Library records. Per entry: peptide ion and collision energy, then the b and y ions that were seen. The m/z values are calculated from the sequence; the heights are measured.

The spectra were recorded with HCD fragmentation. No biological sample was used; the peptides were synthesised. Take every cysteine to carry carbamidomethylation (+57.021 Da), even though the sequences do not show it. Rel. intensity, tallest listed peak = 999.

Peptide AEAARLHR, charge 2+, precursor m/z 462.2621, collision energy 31
175.119 | 999 = y1; 201.087 | 272 = b2; 272.124 | 76 = b3; 312.178 | 75 = y2; 326.704 | 20 = y5++;
362.222 | 643 = y6++; 375.206 | 22 = b7++; 425.262 | 126 = y3; 499.262 | 98 = b5; 612.346 | 84 = b6;
723.437 | 21 = y6; 749.405 | 545 = b7

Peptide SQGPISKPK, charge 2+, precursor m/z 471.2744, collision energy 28
147.113 | 168 = y1; 216.098 | 474 = b2; 230.150 | 56 = y4++; 244.166 | 587 = y2; 273.119 | 101 = b3;
335.218 | 55 = y6++; 363.729 | 120 = y7++; 372.261 | 43 = y3; 398.222 | 21 = b8++; 427.758 | 22 = y8++;
459.293 | 125 = y4; 570.288 | 18 = b6; 572.377 | 49 = y5; 669.429 | 209 = y6; 698.383 | 24 = b7;
726.451 | 999 = y7; 795.436 | 34 = b8

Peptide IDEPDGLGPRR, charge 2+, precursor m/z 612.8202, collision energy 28
175.119 | 40 = y1; 229.118 | 44 = b2; 328.204 | 482 = y6++; 358.161 | 50 = b3; 385.717 | 14 = y7++;
434.243 | 313 = y8++; 485.294 | 17 = y4; 498.765 | 999 = y9++; 556.278 | 31 = y10++; 570.241 | 47 = b5;
655.400 | 107 = y6; 867.480 | 19 = y8; 1050.521 | 28 = b10

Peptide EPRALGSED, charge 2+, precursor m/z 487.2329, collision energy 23
134.045 | 999 = y1; 227.103 | 7 = b2; 263.087 | 384 = y2; 350.119 | 143 = y3; 356.193 | 27 = b7++;
383.204 | 21 = b3; 407.141 | 152 = y4; 420.714 | 141 = b8++; 422.712 | 51 = y8++; 454.241 | 24 = b4;
520.225 | 57 = y5; 567.325 | 190 = b5; 591.262 | 15 = y6; 624.346 | 125 = b6; 711.378 | 381 = b7;
747.363 | 31 = y7; 840.421 | 393 = b8; 844.416 | 19 = y8

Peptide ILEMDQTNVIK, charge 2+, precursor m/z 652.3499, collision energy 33
147.113 | 168 = y1; 227.175 | 668 = b2; 260.197 | 132 = y2; 356.218 | 337 = b3; 359.265 | 59 = y3;
409.224 | 7 = y7++; 473.308 | 116 = y4; 474.745 | 32 = y8++; 487.258 | 10 = b4; 539.266 | 21 = y9++;
574.356 | 146 = y5; 595.808 | 29 = y10++; 602.285 | 14 = b5; 702.414 | 175 = y6; 730.344 | 10 = b6;
817.441 | 356 = y7; 831.392 | 7 = b7; 945.435 | 9 = b8; 948.482 | 529 = y8; 1044.503 | 21 = b9;
1077.525 | 999 = y9; 1190.609 | 221 = y10

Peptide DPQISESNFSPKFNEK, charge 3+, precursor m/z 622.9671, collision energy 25
147.113 | 34 = y1; 213.087 | 91 = b2; 276.155 | 9 = y2; 341.146 | 207 = b3; 381.711 | 27 = y6++;
390.198 | 13 = y3; 425.227 | 17 = y7++; 454.230 | 140 = b4; 498.761 | 8 = y8++; 537.267 | 20 = y4;
541.262 | 22 = b5; 555.783 | 26 = y9++; 599.299 | 149 = y10++; 663.820 | 117 = y11++; 665.362 | 5 = y5;
707.336 | 999 = y12++; 762.414 | 69 = y6; 763.878 | 449 = y13++; 827.907 | 137 = y14++; 849.446 | 42 = y7;
871.379 | 10 = b8; 996.515 | 14 = y8; 1018.448 | 5 = b9; 1110.558 | 4 = y9; 1197.590 | 7 = y10

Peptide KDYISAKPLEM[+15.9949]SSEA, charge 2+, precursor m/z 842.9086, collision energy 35
219.098 | 85 = y2; 244.129 | 999 = b2; 306.130 | 97 = y3; 393.162 | 26 = y4; 407.193 | 621 = b3;
504.239 | 84 = y9++; 520.277 | 481 = b4; 540.197 | 71 = y5; 573.314 | 28 = b10++; 607.309 | 203 = b5;
678.346 | 476 = b6; 690.347 | 48 = b12++; 798.385 | 59 = b14++; 806.441 | 449 = b7; 879.376 | 452 = y8;
903.493 | 58 = b8; 1007.471 | 95 = y9; 1016.578 | 100 = b9; 1078.509 | 67 = y10; 1145.620 | 124 = b10;
1165.541 | 201 = y11

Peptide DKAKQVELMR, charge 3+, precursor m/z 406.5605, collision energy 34
175.119 | 848 = y1; 210.125 | 90 = y3++; 244.129 | 101 = b2; 286.164 | 43 = b5++; 306.159 | 318 = y2;
315.166 | 153 = b3; 335.698 | 19 = b6++; 388.210 | 999 = y6++; 400.219 | 50 = b7++; 419.243 | 702 = y3;
443.261 | 85 = b4; 452.258 | 127 = y7++; 487.776 | 128 = y8++; 548.286 | 601 = y4; 551.824 | 48 = y9++;
571.320 | 75 = b5; 647.354 | 326 = y5; 670.388 | 16 = b6; 775.413 | 200 = y6; 903.508 | 11 = y7

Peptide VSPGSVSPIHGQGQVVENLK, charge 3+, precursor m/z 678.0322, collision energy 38
147.113 | 999 = y1; 187.108 | 419 = b2; 260.197 | 325 = y2; 284.160 | 308 = b3; 341.182 | 241 = b4;
374.240 | 264 = y3; 428.214 | 269 = b5; 503.282 | 385 = y4; 602.351 | 338 = y5; 604.823 | 790 = y11++;
701.419 | 128 = y6; 709.891 | 395 = y13++; 753.407 | 437 = y14++; 846.457 | 191 = y16++; 874.968 | 571 = y17++;
886.499 | 309 = y8; 1071.579 | 563 = y10; 1208.638 | 239 = y11; 1418.775 | 108 = y13

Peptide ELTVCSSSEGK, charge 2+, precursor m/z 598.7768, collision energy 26
147.113 | 10 = y1; 204.134 | 73 = y2; 243.134 | 150 = b2; 333.177 | 22 = y3; 344.182 | 90 = b3;
377.655 | 63 = y7++; 420.209 | 50 = y4; 427.190 | 78 = y8++; 443.250 | 17 = b4; 477.713 | 113 = y9++;
507.241 | 82 = y5; 534.255 | 23 = y10++; 594.273 | 319 = y6; 603.281 | 5 = b5; 754.304 | 999 = y7;
853.372 | 285 = y8; 864.377 | 2 = b8; 954.420 | 443 = y9; 1067.504 | 5 = y10

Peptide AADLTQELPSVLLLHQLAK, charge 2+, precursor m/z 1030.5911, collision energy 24
258.108 | 115 = b3; 371.193 | 132 = b4; 472.240 | 133 = b5; 596.352 | 157 = y5; 600.299 | 89 = b6;
709.436 | 101 = y6; 729.341 | 392 = b7; 842.425 | 405 = b8; 845.499 | 78 = y15++; 939.478 | 77 = b9;
1218.757 | 999 = y11; 1331.841 | 174 = y12; 1460.884 | 88 = y13